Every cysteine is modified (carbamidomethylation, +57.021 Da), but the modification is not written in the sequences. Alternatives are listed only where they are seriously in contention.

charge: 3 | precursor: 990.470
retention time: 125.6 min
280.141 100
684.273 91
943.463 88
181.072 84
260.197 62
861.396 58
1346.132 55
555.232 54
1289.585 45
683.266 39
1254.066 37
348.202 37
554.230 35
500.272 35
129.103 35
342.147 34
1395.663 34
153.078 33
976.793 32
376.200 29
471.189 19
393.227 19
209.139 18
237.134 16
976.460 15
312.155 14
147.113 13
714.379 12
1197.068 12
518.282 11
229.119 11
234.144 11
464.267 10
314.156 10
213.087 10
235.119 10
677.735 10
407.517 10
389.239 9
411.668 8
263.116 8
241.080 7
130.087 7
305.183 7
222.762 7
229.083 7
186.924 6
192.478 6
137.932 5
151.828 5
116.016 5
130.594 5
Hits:
1. (ac)-HVIADQEVMETNRVESVEPSENEASK	90%
Molecular formula: C122H197N35O49S; Matched intensity: 23%; Cleavages seen: 8 of 25; Order taken from the database: D5-E18, P19-E23
Peaks accounted for:
y1-H2O	129.103
y1-NH3	130.087
y1	147.113
y2	234.144
y3	305.183
y8	861.396
y22^2	1254.066
y23^2	1289.585
y24^2	1346.132
y25^2	1395.663

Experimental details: Taxonomy: Homo sapiens. Conditions of this sample: strain: HEK293T; material: cells; method: Q Exactive, data-dependent MS/MS. Digestion enzyme: trypsin. The method of fragmentation was HCD.